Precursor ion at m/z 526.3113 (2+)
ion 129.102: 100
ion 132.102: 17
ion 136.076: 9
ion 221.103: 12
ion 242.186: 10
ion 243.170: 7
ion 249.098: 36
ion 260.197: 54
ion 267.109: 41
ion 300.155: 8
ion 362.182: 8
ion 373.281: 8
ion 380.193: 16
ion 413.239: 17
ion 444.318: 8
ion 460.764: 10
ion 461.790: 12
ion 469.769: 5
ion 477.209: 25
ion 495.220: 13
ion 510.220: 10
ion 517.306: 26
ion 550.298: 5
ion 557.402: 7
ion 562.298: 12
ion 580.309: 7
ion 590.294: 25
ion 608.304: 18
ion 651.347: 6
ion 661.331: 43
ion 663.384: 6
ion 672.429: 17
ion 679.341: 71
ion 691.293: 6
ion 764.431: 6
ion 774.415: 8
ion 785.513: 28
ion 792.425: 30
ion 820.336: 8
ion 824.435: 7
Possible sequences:
* EHLDIAIKL [very strong, 99%]
Modified residues: none
Elemental formula: C48H82N12O14
Calculated monoisotopic mass: 1050.6073 Da
Intensity explained: 76%
Bonds covered: 8 of 8
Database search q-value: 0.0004
Protein match: Regulator of microtubule dynamics protein 2 (RMDN2, Q96LZ7)
Taxon: Homo sapiens
Measured neutral mass: 1050.608 Da
Residues whose order the peaks leave open: none
Assigned peaks: y1 132.102; y2-H2O 242.186; y2-NH3 243.170; b2-H2O 249.098; y2 260.197; b2 267.109; int DIA 300.155; b3-H2O 362.182; y3 373.281; b3 380.193; int LDIA 413.239; y4 444.318; b8^2 460.764; y8^2 461.790; b4-H2O 477.209; b4 495.220; precursor-H2O^2 517.306; y5 557.402; a5 580.309; b5-H2O 590.294; b5 608.304; a6 651.347; b6-H2O 661.331; y6 672.429; b6 679.341; a7 764.431; b7-H2O 774.415; y7 785.513; b7 792.425

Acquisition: Taxon: Homo sapiens. Recorded for this sample: extract: HLA-I bound peptides (immunoprecipitation). Measurement was carried out with no protease digestion. These are HCD spectra acquired on Orbitrap Fusion Lumos.